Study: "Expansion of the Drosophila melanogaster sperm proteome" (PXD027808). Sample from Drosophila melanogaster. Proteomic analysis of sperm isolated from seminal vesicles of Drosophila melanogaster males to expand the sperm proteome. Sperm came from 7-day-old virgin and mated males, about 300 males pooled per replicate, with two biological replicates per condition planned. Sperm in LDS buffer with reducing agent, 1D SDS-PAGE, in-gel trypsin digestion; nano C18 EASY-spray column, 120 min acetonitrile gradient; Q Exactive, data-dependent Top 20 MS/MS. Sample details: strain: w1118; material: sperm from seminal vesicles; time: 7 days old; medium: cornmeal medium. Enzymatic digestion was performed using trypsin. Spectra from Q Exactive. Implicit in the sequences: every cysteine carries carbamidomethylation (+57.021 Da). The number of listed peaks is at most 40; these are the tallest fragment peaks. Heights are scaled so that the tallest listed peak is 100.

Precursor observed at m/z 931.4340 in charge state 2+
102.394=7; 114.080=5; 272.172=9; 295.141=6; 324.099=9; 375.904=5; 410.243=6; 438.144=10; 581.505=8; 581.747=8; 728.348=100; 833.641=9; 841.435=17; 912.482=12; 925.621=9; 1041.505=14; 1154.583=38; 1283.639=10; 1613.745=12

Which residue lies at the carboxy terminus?
Arginine, i.e. R.

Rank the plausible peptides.
CYNAAQLEALPQCAPR
Confidence in the match: 99%

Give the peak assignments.
272.17 -> y2, 324.10 -> b2, 438.14 -> b3, 728.35 -> y6, 841.44 -> y7, 912.48 -> y8, 1041.51 -> y9, 1154.58 -> y10

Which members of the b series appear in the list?
b2 and b3.